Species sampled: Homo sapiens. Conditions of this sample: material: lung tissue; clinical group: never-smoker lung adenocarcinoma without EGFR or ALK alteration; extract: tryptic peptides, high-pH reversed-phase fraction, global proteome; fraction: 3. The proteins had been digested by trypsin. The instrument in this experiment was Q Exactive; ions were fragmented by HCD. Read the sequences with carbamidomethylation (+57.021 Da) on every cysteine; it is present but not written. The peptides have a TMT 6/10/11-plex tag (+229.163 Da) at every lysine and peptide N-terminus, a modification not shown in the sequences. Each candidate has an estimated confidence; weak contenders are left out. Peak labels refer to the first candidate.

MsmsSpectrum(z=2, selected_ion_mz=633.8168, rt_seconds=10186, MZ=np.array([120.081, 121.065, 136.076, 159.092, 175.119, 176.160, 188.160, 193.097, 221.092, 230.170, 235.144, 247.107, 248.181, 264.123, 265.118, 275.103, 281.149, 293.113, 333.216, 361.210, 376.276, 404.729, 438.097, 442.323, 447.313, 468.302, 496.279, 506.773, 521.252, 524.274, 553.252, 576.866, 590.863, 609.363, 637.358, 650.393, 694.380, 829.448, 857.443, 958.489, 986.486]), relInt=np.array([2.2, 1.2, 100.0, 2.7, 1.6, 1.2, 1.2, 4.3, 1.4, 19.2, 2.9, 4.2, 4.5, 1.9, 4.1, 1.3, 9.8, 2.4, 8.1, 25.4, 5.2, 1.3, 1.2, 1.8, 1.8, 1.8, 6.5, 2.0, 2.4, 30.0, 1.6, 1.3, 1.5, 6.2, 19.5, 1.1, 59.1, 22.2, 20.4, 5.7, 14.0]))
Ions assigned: 281.149 -> y2+ +YV; 361.210 -> b1+ +M; 524.274 -> b2+ +Y; 637.358 -> b3+ +L; 694.380 -> b4+ +G; 857.443 -> b5+ +Y; 986.486 -> b6+ +E; 333.216 -> a1+; 496.279 -> a2+; 609.363 -> a3+; 829.448 -> a5+; 958.489 -> a6+; 193.097 -> int. GY-CO; 221.092 -> int. GY; 265.118 -> int. YE-CO; 275.103 -> int. YE-H2O; 293.113 -> int. YE; 136.076 -> immonium Y; 230.170 -> whole tag
Sequence: MYLGYEYV (confident, 98%)
Formula: C58[13C]4H88N9[15N]O16S | Calculated mass: 1265.6205 Da | Precursor error: -1.1 ppm | Explained intensity: 89% | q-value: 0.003 | Protein match: Serotransferrin (TF, P02787) | Organism: Homo sapiens | Measured neutral mass: 1265.619 Da | Stretches of unproven order: Y7-V8